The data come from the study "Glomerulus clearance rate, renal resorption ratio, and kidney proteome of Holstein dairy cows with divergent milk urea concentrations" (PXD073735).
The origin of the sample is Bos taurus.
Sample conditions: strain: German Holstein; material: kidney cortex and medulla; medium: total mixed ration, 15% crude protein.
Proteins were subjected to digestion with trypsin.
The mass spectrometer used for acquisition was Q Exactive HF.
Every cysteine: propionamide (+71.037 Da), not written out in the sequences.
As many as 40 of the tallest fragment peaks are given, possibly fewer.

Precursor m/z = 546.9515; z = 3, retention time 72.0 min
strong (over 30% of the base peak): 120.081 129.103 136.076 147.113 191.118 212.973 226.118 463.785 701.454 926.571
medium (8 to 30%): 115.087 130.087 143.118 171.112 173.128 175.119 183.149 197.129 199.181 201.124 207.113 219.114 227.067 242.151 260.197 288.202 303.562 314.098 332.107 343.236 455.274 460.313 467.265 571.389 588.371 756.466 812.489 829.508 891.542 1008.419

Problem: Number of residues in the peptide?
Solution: The peptide has 14 residues.

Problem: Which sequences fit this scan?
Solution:
  AFEDSYPQLQSIIK - 99%

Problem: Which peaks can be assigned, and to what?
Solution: imm. F (120.081), y1-H2O (129.103), y1-NH3 (130.087), imm. Y (136.076), y1 (147.113), SI-CO internal (173.128), a2 (191.118), SI internal (201.124), b2 (219.114), PQ internal (226.118), QL internal (242.151), y2 (260.197), EDS-H2O internal (314.098), EDS internal (332.107), y8-NH3 2+ (455.274), y4 (460.313), y8 2+ (463.785), y5 (588.371), y6 (701.454), y7-NH3 (812.489), y7 (829.508), y8 (926.571)